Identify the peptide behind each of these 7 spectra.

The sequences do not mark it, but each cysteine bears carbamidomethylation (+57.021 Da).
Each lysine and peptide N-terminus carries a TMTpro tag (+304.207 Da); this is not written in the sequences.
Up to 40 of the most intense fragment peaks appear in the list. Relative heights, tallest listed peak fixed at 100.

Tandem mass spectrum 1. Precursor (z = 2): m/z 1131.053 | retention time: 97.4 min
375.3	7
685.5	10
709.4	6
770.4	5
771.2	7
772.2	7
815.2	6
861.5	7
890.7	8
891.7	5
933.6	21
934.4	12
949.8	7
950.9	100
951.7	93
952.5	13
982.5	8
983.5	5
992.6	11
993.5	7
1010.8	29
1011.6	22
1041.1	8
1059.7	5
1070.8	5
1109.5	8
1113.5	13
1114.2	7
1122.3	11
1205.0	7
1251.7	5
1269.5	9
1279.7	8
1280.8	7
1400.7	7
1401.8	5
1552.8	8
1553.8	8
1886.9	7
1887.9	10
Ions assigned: y3 +TVR = 375.3, y8 = 861.5, y9 +M = 992.6, y12 +SSI = 1279.7, y15 +GSE = 1552.8, b4 = 709.4, b7 +GSE = 982.5, b10 +SSI = 1269.5, b11 +M = 1400.7, b16 = 1886.9, b10-H2O = 1251.7, b13-H2O = 1553.8, parent-H2O++ = 1122.3, b7 iso1 = 983.5, y9 iso1 = 993.5, y12 iso1 = 1280.8, b11 iso1 = 1401.8
First choice: SSTEGSESSIMGNSIDTVR [90%]
Theoretical neutral mass: 2260.0814 Da
Explained intensity: 24%
Backbone bonds with an ion: 5 of 18

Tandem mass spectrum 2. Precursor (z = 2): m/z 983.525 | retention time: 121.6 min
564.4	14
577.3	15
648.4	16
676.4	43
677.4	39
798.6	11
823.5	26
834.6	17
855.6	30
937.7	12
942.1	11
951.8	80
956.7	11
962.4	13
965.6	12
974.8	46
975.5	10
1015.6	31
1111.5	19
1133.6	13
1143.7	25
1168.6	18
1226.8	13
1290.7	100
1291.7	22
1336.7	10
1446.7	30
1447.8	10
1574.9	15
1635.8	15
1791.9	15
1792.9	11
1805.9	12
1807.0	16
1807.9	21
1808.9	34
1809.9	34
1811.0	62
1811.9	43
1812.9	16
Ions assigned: y8 = 798.6, y9 +G = 855.6, y10 +C = 1015.6, y11 +Q = 1143.7, y12 +F = 1290.7, y14 +GV = 1446.7, y15 +Q = 1574.9, b3 +SQG = 577.3, b4 +V = 676.4, b5 +F = 823.5, b7 +QC = 1111.5, b8 +G = 1168.6, b10 +PA = 1336.7, b13 +SVI = 1635.8, b15 +GV = 1791.9, a4 = 648.4, parent-H2O++ = 974.8, y12 iso1 = 1291.7, y14 iso1 = 1447.8, b15 iso1 = 1792.9
First choice: SQGVFQCGPASVIGVR [99%]
Theoretical neutral mass: 1965.0427 Da
Explained intensity: 51%
Backbone bonds with an ion: 11 of 15

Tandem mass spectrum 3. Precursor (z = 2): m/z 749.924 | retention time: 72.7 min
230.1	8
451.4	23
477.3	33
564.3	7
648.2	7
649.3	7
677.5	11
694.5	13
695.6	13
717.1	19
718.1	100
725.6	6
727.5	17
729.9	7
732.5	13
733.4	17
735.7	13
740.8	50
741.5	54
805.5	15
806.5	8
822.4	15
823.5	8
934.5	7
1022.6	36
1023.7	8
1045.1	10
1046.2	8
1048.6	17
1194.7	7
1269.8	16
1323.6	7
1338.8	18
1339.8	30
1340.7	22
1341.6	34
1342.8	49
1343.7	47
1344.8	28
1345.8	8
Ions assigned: y1 +K = 451.4, y3 +NE = 694.5, y4 +Q = 822.4, y6 +SI = 1022.6, b2 +GD = 477.3, b3 +S = 564.3, b4 +I = 677.5, b5 +Q = 805.5, b7 +NE = 1048.6, parent-H2O++ = 740.8, b5 iso1 = 806.5, y4 iso1 = 823.5, y6 iso1 = 1023.7
First choice: GDSIQNEK [99%]
Theoretical neutral mass: 1497.8284 Da
Explained intensity: 30%
Backbone bonds with an ion: 5 of 7

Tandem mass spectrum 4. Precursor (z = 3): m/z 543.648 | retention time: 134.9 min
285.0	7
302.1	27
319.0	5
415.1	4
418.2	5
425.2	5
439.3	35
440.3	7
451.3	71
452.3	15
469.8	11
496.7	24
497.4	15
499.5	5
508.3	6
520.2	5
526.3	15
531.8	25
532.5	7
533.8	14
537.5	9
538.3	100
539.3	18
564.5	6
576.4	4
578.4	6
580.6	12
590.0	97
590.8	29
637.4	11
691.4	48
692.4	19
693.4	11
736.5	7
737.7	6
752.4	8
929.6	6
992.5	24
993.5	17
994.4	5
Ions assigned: y1 +K = 451.3, y2 +S = 538.3, y3 +V = 637.4, y4 +D = 752.4, y5++ +W = 469.8, y6++ +I = 526.3, b1 +I = 418.2, b2 +C = 578.4, b3 +I = 691.4, b4++ +W = 439.3, b5 +D = 992.5, b5++ = 496.7, b7++ +VS = 590.0, y1 iso1 = 452.3, y2 iso1 = 539.3, b3 iso1 = 692.4, b5 iso1 = 993.5
First choice: ICIWDVSK [99%]
Theoretical neutral mass: 1627.9253 Da
Explained intensity: 69%
Backbone bonds with an ion: 7 of 7

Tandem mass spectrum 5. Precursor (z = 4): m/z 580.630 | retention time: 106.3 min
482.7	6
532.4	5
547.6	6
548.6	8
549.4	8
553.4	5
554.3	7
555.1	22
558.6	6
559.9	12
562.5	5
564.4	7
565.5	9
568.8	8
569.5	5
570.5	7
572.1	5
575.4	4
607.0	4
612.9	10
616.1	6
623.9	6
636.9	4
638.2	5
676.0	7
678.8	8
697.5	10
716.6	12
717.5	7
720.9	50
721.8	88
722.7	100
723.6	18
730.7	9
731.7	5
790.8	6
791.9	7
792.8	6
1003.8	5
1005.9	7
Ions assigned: b5++ or y5++ = 612.9
First choice: KNLMEIVKK [90%]
Theoretical neutral mass: 2318.4866 Da
Explained intensity: 2%
Backbone bonds with an ion: 0 of 8

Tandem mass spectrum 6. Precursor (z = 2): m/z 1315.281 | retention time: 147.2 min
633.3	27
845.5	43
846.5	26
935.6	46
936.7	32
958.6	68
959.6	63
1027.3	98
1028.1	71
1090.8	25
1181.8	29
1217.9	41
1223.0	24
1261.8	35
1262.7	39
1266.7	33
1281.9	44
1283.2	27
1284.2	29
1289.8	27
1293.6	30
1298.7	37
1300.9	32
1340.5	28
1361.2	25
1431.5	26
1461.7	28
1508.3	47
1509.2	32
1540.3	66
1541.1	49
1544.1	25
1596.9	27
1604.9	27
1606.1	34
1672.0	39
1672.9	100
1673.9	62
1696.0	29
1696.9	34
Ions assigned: y5 = 935.6, y8 +NLV = 1261.8, y10 +EA = 1461.7, y12 +PI = 1672.0, b5 = 845.5, b6 +L = 958.6, b5 iso1 = 846.5, y5 iso1 = 936.7
First choice: VVNVELPIEANLVWQLGK [90%]
Theoretical neutral mass: 2628.5500 Da
Explained intensity: 20%
Backbone bonds with an ion: 5 of 17

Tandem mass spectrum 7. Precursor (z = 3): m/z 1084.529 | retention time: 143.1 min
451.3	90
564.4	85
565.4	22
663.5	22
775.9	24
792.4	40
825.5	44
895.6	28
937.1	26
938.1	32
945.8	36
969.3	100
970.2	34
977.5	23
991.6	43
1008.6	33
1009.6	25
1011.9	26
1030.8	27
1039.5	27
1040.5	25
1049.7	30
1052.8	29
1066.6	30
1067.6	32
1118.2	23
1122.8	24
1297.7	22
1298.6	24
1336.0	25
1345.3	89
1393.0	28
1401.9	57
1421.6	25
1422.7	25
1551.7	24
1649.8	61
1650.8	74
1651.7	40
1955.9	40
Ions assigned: y1 +K = 451.3, y2 +L = 564.4, y3 +V = 663.5, y4 +E = 792.4, y6 +SE = 1008.6, y9 +SMA = 1297.7, b5 = 977.5, b9 = 1421.6, b10++ +E = 775.9, b11 +V = 1649.8, b11++ = 825.5, b17++ = 1122.8, b13-H2O++ = 895.6, b14-H2O++ = 969.3, b21-H2O++ or b21-NH3++ = 1336.0, y2 iso1 = 565.4, y6 iso1 = 1009.6, b9 iso1 = 1422.7, b11 iso1 = 1650.8
First choice: NWDQEDEAEEVGTFSMASEEVLK [90%]
Theoretical neutral mass: 3250.5473 Da
Explained intensity: 52%
Backbone bonds with an ion: 10 of 22

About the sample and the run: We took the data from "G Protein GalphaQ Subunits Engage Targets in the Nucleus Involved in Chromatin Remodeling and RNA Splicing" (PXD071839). The sample was taken from Homo sapiens. Conditions of this sample: strain: HEK293A; material: cells; extract: streptavidin pulldown of biotinylated proteins; multiplexed conditions: Galphaq(Q209L)-TurboID, Galphaq(wild type)-TurboID, TurboID-CaaX control. Digestion of the proteins employed trypsin. Which instrument and fragmentation? Orbitrap Fusion and CID. Expect fragment mass errors of up to 0.5 m/z.